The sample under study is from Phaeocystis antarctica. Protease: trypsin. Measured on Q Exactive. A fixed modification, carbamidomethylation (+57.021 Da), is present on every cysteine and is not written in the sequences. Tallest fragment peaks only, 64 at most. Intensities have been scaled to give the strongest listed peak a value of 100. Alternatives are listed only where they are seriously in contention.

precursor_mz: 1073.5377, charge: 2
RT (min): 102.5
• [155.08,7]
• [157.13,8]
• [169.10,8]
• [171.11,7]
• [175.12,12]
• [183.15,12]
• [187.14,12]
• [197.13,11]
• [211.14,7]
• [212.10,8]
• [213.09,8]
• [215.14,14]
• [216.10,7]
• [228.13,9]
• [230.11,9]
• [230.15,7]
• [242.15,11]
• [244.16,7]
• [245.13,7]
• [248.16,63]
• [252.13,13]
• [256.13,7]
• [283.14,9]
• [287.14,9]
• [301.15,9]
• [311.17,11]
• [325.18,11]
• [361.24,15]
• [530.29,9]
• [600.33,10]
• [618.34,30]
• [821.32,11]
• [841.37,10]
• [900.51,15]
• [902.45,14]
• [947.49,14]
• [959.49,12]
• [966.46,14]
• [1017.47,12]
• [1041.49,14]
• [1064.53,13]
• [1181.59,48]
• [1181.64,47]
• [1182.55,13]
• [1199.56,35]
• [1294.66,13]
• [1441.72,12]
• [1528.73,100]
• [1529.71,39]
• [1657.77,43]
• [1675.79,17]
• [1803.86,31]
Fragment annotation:
ion	m/z
y2	248.16
y3	361.24
y8	947.49
y10	1181.59
y11	1294.66
y12	1441.72
y14	1675.79
y16	1803.86
y16²⁺	902.45
y17²⁺	966.46
b2	215.14
b6	618.34
b11	1199.56
b14	1528.73
b15	1657.77
y2-H2O	230.15
b2-H2O	197.13
b3-H2O	325.18
b6-H2O	600.33
b11-NH3	1182.55
a2	187.14
precursor-H2O²⁺	1064.53
internal-LP-CO	183.15
internal-LP	211.14
internal-TQ-H2O	212.10
internal-TQ	230.11
internal-QI	242.15
internal-TQG	287.14
Sequences that fit:
1) LTQGAFSFLPDLTDEQITK, carrying a sodium ion in place of a proton (+21.982 Da) at an undetermined site, 0.90